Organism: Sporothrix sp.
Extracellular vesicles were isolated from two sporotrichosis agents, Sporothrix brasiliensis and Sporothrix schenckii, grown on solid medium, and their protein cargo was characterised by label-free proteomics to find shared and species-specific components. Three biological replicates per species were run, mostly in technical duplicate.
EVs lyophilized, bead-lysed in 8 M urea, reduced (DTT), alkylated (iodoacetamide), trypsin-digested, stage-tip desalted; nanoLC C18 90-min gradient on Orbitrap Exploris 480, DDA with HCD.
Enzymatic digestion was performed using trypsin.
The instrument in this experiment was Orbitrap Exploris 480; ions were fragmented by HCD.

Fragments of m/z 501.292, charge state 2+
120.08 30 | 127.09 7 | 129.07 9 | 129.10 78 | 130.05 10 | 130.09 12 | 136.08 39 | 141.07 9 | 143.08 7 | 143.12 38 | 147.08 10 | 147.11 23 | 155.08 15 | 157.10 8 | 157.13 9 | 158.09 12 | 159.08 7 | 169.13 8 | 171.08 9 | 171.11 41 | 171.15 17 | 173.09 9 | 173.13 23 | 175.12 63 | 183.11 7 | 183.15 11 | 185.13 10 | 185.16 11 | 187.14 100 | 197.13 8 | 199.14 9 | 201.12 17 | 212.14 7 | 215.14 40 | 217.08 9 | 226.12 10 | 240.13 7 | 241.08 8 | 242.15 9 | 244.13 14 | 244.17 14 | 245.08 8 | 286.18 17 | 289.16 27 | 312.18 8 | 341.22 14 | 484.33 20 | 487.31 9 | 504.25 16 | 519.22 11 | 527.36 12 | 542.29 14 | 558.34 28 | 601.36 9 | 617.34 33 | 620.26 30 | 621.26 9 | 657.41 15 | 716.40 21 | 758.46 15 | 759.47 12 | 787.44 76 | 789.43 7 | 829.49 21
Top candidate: TIAVINASGR
Match probability: 0.99
Calculated mass: 1000.5665 Da | Explained intensity: 32% | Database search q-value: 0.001 | Neutral mass: 1000.569 Da | Residues the ladder does not order: T1-I2, N6-G9
Labelled peaks: [(158.09, "y1-NH3"), (175.12, "y1"), (187.14, "a2"), (197.13, "b2-H2O"), (215.14, "b2"), (286.18, "b3"), (504.25, "y5"), (617.34, "y6"), (716.40, "y7"), (787.44, "y8")]